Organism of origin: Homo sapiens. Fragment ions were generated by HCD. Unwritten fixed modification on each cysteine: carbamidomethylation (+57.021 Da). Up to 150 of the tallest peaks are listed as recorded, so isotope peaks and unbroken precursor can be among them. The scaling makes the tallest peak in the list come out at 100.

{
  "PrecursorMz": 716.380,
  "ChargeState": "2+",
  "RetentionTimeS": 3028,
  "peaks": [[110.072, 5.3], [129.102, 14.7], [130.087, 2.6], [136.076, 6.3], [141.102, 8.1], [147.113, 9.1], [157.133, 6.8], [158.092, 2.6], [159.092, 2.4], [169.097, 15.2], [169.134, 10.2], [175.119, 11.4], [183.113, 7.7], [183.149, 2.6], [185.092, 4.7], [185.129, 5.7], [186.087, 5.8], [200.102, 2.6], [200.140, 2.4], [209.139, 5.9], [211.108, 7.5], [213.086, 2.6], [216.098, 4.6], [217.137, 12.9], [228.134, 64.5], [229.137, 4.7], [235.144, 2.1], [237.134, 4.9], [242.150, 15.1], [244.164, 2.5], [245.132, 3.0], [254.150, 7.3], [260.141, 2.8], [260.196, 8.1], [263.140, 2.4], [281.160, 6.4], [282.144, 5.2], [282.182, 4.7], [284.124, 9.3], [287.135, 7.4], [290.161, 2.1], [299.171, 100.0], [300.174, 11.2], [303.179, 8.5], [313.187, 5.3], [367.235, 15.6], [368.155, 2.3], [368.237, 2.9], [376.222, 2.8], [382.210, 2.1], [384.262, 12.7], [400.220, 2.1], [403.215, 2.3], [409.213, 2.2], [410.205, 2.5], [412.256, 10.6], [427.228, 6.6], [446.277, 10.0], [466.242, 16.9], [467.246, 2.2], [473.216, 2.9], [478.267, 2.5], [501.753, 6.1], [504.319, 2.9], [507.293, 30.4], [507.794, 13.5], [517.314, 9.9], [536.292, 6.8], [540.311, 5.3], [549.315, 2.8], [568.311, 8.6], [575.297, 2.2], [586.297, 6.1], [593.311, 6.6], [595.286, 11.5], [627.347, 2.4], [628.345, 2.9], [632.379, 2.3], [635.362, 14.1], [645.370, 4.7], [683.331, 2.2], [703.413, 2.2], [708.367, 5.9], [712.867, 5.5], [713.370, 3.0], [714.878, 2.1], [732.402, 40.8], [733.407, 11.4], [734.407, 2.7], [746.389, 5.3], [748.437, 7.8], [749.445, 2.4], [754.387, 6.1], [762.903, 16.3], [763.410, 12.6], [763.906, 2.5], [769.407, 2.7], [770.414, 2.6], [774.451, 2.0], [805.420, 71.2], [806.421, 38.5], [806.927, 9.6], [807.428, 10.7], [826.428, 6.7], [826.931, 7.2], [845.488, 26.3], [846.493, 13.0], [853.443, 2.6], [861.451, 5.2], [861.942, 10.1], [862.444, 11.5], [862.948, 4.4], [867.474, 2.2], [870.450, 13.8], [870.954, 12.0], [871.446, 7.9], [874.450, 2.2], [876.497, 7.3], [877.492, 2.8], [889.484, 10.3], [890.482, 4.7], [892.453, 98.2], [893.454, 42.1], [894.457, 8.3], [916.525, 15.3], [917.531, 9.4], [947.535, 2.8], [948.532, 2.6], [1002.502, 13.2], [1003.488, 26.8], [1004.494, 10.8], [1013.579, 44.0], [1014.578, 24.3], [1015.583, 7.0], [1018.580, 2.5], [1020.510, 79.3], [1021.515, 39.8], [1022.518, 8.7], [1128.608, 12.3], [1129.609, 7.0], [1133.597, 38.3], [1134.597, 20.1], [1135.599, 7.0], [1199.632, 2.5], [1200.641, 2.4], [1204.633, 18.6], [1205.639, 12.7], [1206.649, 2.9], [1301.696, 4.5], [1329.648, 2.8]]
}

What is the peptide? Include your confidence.
1. LNALQSPIEYQR, confident

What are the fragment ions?
175.119 y1, 303.179 y2, 466.242 y3, 595.286 y4, 708.367 y5, 805.420 y6, 403.215 y6^2, 892.453 y7, 1020.510 y8, 1133.597 y9, 1204.633 y10, 228.134 b2, 299.171 b3, 412.256 b4, 540.311 b5, 627.347 b6, 158.092 y1-NH3, 874.450 y7-H2O, 1002.502 y8-H2O, 1003.488 y8-NH3, 501.753 y8-H2O^2, 211.108 b2-NH3, 281.160 b3-H2O, 282.144 b3-NH3, 200.140 a2, 384.262 a4, 157.133 int. AL-CO, 185.092 int. SP, 185.129 int. AL, 186.087 int. NA, 216.098 int. QS, 242.150 int. LQ, 313.187 int. ALQ, 400.220 int. ALQS, 427.228 int. NALQ, 136.076 imm(Y), 229.137 b2+i, 300.174 b3+i, 467.246 y3+i, 806.421 y6+i, 807.428 y6+2i, 893.454 y7+i, 894.457 y7+2i, 1004.494 y8-NH3+i, 1021.515 y8+i, 1022.518 y8+2i, 1134.597 y9+i, 1135.599 y9+2i, 1205.639 y10+i, 1206.649 y10+2i

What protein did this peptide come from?
Rho guanine nucleotide exchange factor 25 (ARHGEF25, Q86VW2), residues 472 to 483; the same sequence is also encoded elsewhere (other genes: 1).

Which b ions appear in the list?
b2, b3, b4, b5 and b6.